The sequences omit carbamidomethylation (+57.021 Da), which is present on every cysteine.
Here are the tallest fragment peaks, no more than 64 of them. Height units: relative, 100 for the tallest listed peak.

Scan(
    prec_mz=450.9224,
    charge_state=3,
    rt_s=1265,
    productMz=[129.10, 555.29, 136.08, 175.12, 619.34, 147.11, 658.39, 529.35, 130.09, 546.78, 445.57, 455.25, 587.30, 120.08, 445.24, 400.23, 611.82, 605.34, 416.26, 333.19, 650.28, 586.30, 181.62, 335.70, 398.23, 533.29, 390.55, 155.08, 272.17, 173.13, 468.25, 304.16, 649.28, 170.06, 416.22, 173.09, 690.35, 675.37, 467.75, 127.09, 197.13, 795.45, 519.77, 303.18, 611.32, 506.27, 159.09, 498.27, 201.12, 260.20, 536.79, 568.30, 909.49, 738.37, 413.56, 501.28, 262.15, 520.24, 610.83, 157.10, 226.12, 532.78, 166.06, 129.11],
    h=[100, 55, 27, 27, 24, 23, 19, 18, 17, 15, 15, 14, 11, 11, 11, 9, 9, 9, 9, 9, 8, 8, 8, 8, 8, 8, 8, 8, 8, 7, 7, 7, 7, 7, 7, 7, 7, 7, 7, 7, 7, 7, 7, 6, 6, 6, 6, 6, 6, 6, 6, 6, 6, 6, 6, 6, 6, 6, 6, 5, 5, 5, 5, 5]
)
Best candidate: LKAENHELLQR
Match confidence: 0.99
Modifications: none; Molecular formula: C58H99N19O18; Explained intensity: 34%; Backbone bonds with an ion: 10 of 10; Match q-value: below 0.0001; Measured neutral mass: 1349.745 Da; Stretches of unproven order: none
Assignments: 555.29 y9++ | 175.12 y1 | 619.34 y10++ | 658.39 y5 | 529.35 y4 | 546.78 y9-NH3++ | 455.25 y7++ | 611.82 y10-NH3++ 2nd isotope | 416.26 y3 | 398.23 y6++ | 468.25 b8++ | 795.45 y6 | 519.77 y8++ | 303.18 y2 | 611.32 y10-NH3++ isotope | 909.49 y7 | 610.83 y10-NH3++

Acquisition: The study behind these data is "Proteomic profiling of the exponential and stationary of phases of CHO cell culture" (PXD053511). The sample material stems from Cricetulus griseus. The sample: strain: CHO-K1GS (non-antibody producing); material: cell pellet; medium: CD FortiCHO with 4 mM L-glutamine; treatment: cycloheximide before harvest; dose: 100 µg/ml for 5 min; time: 96 h (exponential phase). Digestion was done with trypsin. Spectra were recorded on Orbitrap Eclipse using HCD fragmentation.